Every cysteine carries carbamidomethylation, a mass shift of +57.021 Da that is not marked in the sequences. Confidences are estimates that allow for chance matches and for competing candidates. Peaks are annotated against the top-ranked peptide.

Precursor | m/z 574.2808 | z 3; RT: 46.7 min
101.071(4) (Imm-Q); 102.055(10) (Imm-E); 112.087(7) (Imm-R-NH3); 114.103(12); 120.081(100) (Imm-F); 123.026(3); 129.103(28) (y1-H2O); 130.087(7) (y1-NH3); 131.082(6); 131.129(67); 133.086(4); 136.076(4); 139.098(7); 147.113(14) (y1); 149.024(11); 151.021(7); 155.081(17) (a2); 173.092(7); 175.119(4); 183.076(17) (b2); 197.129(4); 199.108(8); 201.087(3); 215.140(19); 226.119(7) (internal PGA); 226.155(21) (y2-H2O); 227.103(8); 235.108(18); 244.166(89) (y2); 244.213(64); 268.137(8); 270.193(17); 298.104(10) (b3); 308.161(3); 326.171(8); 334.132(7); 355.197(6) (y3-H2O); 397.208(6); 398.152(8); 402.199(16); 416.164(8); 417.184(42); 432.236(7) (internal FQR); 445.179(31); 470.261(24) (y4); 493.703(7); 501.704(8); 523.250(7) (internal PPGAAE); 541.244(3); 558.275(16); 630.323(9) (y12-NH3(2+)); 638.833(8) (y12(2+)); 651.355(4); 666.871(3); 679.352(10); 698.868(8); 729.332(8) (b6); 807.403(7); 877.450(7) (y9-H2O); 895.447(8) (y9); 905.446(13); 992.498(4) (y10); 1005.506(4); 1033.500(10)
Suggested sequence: (pyro)-QADFQRPPGAAEPEPK (confident, 99%)
Molecular formula: C76H113N21O25 | Intensity explained: 45% | Backbone bonds with an ion: 8 of 15 | From protein: Leukocyte immunoglobulin-like receptor subfamily B member 4 (LILRB4, Q8NHJ6) | Position in protein: 295-310 | Organism: Homo sapiens

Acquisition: Species sampled: Homo sapiens. Recorded for this sample: material: primary macrophages; treatment: uninfected; time: 6 h; extract: phosphopeptide enrichment (iron affinity); method: Q Exactive positive DDA top10 HCD, 110 min gradient. The peptides result from digestion with trypsin. Fragmentation was done with HCD.